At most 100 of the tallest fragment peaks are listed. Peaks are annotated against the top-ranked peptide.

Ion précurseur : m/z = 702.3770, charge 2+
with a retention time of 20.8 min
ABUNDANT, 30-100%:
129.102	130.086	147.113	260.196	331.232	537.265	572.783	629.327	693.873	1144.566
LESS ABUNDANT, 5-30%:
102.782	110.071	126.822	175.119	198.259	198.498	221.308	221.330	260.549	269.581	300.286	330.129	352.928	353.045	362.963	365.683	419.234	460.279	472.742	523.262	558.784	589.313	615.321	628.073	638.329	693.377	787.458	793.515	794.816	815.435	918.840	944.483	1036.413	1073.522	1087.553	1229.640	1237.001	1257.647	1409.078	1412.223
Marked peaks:
y1+ 147.11
y1-H2O+ 129.10
b10++ 572.78
precursor-NH3++ 693.87
b10+ 1144.57
y2+ 260.20
y1-NH3+ 130.09
y3+ 331.23
b5+ 629.33
b9++ 537.27
precursor-H2O++ 693.38
b11+ 1257.65
b9+ 1073.52
y4+ 460.28
b8+ 944.48
y11++ 638.33
b7+ 815.44
b8++ 472.74
a11+ 1229.64
y5+ 589.31
internal EEA 330.13
Matches:
  KRESQSVEEALK (99%)
Mass error: -1.5 ppm | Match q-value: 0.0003 | Taxon: Homo sapiens | Precursor neutral mass: 1402.739 Da

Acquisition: The sample was sourced from Homo sapiens. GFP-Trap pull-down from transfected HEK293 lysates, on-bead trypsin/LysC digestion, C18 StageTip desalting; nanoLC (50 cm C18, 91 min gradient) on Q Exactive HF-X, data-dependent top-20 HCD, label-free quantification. The sample: strain: HEK293; material: cell lysate; extract: GFP-Trap affinity pull-down. Proteolysis: trypsin. Acquired on Q Exactive HF-X with HCD.